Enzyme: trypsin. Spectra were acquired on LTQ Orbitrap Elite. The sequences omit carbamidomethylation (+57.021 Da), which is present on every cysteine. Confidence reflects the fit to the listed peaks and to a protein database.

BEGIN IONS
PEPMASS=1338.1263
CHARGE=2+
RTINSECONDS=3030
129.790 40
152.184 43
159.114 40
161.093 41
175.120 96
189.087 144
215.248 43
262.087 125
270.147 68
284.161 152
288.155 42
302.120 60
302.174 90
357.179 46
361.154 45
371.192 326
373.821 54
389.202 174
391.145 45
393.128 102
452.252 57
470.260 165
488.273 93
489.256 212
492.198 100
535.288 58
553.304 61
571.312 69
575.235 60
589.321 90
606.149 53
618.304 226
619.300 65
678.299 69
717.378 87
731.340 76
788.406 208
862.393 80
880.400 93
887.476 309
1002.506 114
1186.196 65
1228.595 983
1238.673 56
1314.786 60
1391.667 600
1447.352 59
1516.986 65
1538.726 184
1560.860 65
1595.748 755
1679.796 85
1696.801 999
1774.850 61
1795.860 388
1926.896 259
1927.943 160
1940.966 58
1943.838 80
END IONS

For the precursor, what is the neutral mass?
2674.238 Da, where the mass equals 2 times (m/z − 1.00728).

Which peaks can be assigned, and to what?
- 175.12: y1 +R
- 489.26: y3 +WQ
- 618.30: y4 +E
- 717.38: y5 +V
- 788.41: y6 +A
- 887.48: y7 +V
- 1002.51: y8 +D
- 1228.60: y10 +PE
- 1391.67: y11 +Y
- 1538.73: y12 +F
- 1595.75: y13 +G
- 1696.80: y14 +T
- 1795.86: y15 +V
- 1926.90: y16 +M
- 189.09: b2 +ST
- 302.17: b3 +L
- 389.20: b4 +S
- 488.27: b5 +V
- 589.32: b6 +T
- 880.40: b8 +CM
- 1679.80: y14-NH3
- 284.16: b3-H2O
- 371.19: b4-H2O
- 470.26: b5-H2O
- 571.31: b6-H2O
- 731.34: b7-H2O
- 862.39: b8-H2O
- 161.09: a2
- 262.09: internal-TC
- 270.15: internal-SVT-H2O
- 288.16: internal-SVT
- 361.15: internal-VTC
- 391.15: internal-CMV
- 393.13: internal-TCM
- 492.20: internal-VTCM

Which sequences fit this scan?
STLSVTCMVTGFYPEDVAVEWQR (99%)

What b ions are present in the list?
b2, b3, b4, b5, b6 and b8.

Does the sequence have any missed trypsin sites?
No missed cleavages.